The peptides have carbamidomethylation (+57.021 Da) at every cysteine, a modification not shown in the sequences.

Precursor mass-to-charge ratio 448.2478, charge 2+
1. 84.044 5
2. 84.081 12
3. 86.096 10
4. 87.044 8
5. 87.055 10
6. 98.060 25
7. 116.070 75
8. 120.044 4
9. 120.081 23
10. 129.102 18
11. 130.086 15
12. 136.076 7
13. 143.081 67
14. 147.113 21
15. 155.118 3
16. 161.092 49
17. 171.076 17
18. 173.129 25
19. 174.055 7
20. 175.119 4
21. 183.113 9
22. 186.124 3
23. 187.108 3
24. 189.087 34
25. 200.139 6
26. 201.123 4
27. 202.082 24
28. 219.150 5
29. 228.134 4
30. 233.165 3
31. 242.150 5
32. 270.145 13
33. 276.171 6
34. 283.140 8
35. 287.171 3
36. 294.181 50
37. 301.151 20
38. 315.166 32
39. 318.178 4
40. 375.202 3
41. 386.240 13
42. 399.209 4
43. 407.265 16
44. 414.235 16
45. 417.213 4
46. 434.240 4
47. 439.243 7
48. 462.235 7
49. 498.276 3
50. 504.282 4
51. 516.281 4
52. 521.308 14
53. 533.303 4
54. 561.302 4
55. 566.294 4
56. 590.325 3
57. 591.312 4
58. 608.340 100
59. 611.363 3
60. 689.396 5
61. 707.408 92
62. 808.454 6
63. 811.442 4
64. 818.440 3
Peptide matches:
#1 STVSNLFK - secure, 99%
Elemental formula: C40H66N10O13 | Precursor mass error: -0.0 ppm | Share of listed intensity explained: 71% | Bonds covered: 7 of 7 | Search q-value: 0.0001 | From protein: HMA domain-containing protein (KIW84_031001, A0A9D5AWY6) | Residues: 15-22 | Measured neutral mass: 894.481 Da
Labelled peaks:
84.081 imm K-17
86.096 imm L/I
87.055 imm N
120.081 imm F
129.102 y1-18
130.086 y1-17
147.113 y1
161.092 a2
171.076 b2-18
173.129 TV-28 internal
183.113 TV-18 internal
187.108 VS internal
189.087 b2
200.139 NL-28 internal
201.123 TV internal
202.082 SN internal
228.134 NL internal
270.145 b3-18
276.171 y2-18
283.140 VSN-18 internal
294.181 y2
301.151 VSN internal
315.166 SNL internal
375.202 NLF internal
407.265 y3
414.235 VSNL internal
439.243 prec-18^2+
462.235 SNLF internal
504.282 y4-17
521.308 y4
590.325 y5-18
591.312 y5-17
608.340 y5
689.396 y6-18
707.408 y6
808.454 y7

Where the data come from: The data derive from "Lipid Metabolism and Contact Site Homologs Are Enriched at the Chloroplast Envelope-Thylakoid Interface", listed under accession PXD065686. Organism(s): Lathyrus oleraceus. Sample details: material: chloroplast membrane fraction; extract: sucrose gradient membrane fraction, in-gel tryptic digest. Cleavage enzyme: trypsin. Recorded on Orbitrap Eclipse.